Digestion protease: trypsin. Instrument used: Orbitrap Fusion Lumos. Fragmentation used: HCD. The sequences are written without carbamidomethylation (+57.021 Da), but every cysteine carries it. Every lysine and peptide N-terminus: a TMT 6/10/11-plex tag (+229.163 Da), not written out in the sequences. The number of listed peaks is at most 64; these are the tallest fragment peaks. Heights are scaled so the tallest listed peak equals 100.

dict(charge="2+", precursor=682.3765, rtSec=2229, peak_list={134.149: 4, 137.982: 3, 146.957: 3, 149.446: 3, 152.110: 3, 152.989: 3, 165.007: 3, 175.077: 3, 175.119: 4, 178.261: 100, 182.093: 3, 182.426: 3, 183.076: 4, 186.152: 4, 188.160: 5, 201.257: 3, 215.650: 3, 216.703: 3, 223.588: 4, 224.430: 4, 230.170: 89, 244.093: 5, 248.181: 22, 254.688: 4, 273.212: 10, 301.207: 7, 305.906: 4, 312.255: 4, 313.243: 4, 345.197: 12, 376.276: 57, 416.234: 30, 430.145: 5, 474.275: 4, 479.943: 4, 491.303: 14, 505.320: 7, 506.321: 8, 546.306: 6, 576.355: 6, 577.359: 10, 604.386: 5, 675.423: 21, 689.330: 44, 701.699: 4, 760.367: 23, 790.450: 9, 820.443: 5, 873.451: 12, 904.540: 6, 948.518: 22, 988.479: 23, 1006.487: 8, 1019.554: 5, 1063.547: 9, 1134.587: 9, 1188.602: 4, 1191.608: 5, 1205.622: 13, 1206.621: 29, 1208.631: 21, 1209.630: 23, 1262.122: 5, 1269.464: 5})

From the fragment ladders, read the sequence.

The precursor sits at m/z 682.3765 with charge 2+, so the neutral mass is 1362.738 Da.

y series read C-terminus first; origin at water plus a proton (19.018):
y1 376.276: +357.258 = K(+229.16)
y2 491.303: +115.027 = D
y3 604.386: +113.083 = L/I
y4 675.423: +71.037 = A
y5 790.450: +115.027 = D
y7 948.518: +158.068 = a gap that may be A + S, or G + T (this step gives no order)
y8 1063.547: +115.029 = D
Step from the final y ion to the whole peptide (MH+): 300.20 = A with the terminal +229.16

b series, read from the N-terminus, beginning at a proton (1.007):
b1 301.207: +300.200 = A with the terminal +229.16
b2 416.234: +115.027 = D
b 689.330: +273.096 = a gap that may be C(+57.02) + L/I, or S + W (this step gives no order)
b 760.367: +71.037 = A
b 873.451: +113.084 = L/I
b 988.479: +115.028 = D
From the last b ion to the whole peptide (MH+ - H2O): 357.26 = K(+229.16)

The steps fix AD{158.068}DALDK, where a mass stands for residues that they leave open. L is written for L/I.

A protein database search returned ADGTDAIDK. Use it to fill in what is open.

158.068: GT, 158.069 by calculation
Calculated mass 1362.740 Da; observed 1362.738 Da.

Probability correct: 99%
Identified fragments: {"230.170": "whole tag", "273.212": "a1", "301.207": "b1", "376.276": "y1", "416.234": "b2", "474.275": "y2-NH3", "491.303": "y2", "604.386": "y3", "675.423": "y4", "689.330": "b5", "760.367": "b6", "790.450": "y5", "873.451": "b7", "948.518": "y7", "988.479": "b8", "1063.547": "y8"}